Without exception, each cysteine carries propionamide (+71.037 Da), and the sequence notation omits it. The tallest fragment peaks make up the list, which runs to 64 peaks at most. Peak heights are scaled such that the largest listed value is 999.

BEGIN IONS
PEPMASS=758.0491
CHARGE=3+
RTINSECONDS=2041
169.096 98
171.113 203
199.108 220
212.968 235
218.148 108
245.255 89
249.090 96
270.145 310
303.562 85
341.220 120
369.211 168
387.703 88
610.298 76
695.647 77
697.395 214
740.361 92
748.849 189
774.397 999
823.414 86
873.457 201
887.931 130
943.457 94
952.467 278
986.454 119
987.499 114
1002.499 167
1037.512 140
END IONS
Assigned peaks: int PA at 169.10; a2 at 171.11; b2 at 199.11; y2 at 218.15; b3 at 270.15; b4 at 369.21; y7(2+) at 387.70; y7 at 774.40; y16(2+) at 823.41; y8 at 873.46; y17(2+) at 887.93; y18-H2O(2+) at 943.46; y18(2+) at 952.47; y9 at 987.50; y20(2+) at 1037.51
Possible identities:
  TPAVEESGKEGSLNVPTQETAK [fairly confident]
Modifications: none | Calculated mass: 2271.1230 Da | Bond coverage: 9 of 21 | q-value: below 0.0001 | From protein: WASH complex subunit 2A (WASHC2A, F1MTG3) | Measured neutral mass: 2271.125 Da | Order not fixed by the main ion series: T1-P2, S7-L13, P16-T20, A21-K22

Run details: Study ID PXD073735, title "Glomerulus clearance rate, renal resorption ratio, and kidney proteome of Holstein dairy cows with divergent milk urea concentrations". Material from Bos taurus was analysed. Sample conditions: strain: German Holstein; material: kidney cortex and medulla; medium: total mixed ration, 15% crude protein. The digesting enzyme was trypsin. Note that the instrument was Q Exactive HF.